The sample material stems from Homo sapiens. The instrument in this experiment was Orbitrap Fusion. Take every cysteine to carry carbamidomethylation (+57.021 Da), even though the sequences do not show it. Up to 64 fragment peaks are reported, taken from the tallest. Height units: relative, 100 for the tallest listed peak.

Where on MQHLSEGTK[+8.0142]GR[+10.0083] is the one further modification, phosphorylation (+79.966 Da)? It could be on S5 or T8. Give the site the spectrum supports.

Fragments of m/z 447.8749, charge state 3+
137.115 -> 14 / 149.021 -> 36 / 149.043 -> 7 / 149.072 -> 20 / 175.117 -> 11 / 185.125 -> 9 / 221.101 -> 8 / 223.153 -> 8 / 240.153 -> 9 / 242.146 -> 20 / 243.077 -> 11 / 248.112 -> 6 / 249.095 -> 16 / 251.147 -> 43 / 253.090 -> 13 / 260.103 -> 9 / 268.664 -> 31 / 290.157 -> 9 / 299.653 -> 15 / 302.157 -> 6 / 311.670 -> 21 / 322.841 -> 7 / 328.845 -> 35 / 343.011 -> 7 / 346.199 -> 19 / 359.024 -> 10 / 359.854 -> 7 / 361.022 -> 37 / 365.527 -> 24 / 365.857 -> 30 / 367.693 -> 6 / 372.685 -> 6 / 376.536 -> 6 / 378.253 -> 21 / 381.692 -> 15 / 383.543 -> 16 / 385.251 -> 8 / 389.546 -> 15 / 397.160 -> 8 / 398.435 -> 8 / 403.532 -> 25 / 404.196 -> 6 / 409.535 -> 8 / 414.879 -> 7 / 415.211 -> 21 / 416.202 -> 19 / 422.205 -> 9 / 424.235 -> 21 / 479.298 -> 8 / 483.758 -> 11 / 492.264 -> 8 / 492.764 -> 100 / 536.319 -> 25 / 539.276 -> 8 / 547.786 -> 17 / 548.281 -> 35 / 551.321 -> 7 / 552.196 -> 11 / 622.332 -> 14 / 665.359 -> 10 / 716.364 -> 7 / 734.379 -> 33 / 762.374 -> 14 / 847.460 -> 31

Putting the modification on S5 matches y5^2 at 268.664, y5 at 536.319 and y6 at 665.359; putting it on T8 does not. Site: S5. Peptide: MQHLS[+79.9663]EGTK[+8.0142]GR[+10.0083].

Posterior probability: 99%
Fragment annotation:
185.13: y1
242.15: y2
378.25: y3
479.30: y4
240.15: y4^2
536.32: y5
268.66: y5^2
665.36: y6
404.20: y10^3
260.10: b2
397.16: b3
734.38: y7-H3PO4
367.69: y7-H3PO4^2
847.46: y8-H3PO4
424.24: y8-H3PO4^2
492.76: y9-H3PO4^2
243.08: b2-NH3
415.21: precursor-H3PO4^3